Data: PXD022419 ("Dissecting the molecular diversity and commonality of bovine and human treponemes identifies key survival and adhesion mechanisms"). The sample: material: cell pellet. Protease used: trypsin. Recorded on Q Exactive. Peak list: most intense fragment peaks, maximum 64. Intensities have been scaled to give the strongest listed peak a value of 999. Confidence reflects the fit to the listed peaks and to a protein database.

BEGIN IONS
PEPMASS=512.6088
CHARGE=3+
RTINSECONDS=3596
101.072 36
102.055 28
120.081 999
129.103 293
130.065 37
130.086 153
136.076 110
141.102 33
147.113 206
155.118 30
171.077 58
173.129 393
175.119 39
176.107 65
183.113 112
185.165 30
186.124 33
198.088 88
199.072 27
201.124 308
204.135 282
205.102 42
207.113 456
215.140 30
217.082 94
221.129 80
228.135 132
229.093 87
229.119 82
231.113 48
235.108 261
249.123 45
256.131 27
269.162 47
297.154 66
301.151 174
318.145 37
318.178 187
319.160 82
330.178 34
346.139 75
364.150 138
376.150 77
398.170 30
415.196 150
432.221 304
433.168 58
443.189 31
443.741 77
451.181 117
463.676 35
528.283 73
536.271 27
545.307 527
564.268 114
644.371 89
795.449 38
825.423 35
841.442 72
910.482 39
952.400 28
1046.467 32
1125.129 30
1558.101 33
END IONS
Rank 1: ISFTDINTVINNGK (confidence 99%)
Modifications: none
Elemental formula: C67H110N18O23
Calculated monoisotopic mass: 1534.7991 Da
Error: +3.5 ppm
Intensity explained: 80%
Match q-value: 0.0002
From protein: OmpA-like domain-containing protein (HMPREF9195_02018, A0AA87NKH6)
Measured neutral mass: 1534.805 Da
Residues whose order the peaks leave open: I1-S2, F3-D5, I6-T8
Identified fragments: immonium F 120.081 | y_1-H2O+ 129.103 | y_1-NH3+ 130.086 | y_1+ 147.113 | a_2+ 173.129 | b_2-H2O+ 183.113 | y_2-H2O+ 186.124 | internal-TD-H2O 199.072 | b_2+ 201.124 | y_2+ 204.135 | internal-SF-CO 207.113 | internal-TD 217.082 | internal-FT-CO 221.129 | internal-IN 228.135 | internal-NN 229.093 | internal-DI 229.119 | internal-FT-H2O 231.113 | internal-SF 235.108 | internal-FT 249.123 | y_3-NH3+ 301.151 | y_3+ 318.178 | internal-FTD-H2O 346.139 | internal-FTD 364.150 | y_4-NH3+ 415.196 | y_4+ 432.221 | internal-SFTD 451.181 | y_5-NH3+ 528.283 | a_5+ 536.271 | y_5+ 545.307 | b_5+ 564.268 | y_6+ 644.371